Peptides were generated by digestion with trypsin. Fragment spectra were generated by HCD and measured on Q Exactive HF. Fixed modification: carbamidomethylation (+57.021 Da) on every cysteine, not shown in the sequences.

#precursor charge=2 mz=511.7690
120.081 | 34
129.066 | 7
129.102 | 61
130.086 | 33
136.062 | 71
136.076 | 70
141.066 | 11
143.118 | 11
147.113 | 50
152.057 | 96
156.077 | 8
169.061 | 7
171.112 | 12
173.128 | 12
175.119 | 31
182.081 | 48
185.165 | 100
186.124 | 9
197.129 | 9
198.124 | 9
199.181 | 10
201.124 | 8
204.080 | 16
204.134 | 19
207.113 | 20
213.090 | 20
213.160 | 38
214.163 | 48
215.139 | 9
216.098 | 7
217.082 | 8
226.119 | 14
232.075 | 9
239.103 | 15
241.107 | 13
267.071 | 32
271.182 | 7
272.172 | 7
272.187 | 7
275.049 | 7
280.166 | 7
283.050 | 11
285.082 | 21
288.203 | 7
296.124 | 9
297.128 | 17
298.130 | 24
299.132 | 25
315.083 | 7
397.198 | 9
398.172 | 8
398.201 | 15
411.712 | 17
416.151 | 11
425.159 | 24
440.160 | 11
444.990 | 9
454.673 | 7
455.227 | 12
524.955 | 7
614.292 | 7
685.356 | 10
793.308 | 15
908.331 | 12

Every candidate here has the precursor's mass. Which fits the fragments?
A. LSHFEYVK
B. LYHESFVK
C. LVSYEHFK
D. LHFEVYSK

Answer: A (LSHFEYVK).

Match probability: 0.99
Peak assignments:
120.08 → imm F
129.10 → y1-H2O
130.09 → y1-NH3
136.08 → imm Y
147.11 → y1
173.13 → a2
201.12 → b2
411.71 → y6^2+
455.23 → y7^2+
614.29 → b5
685.36 → y5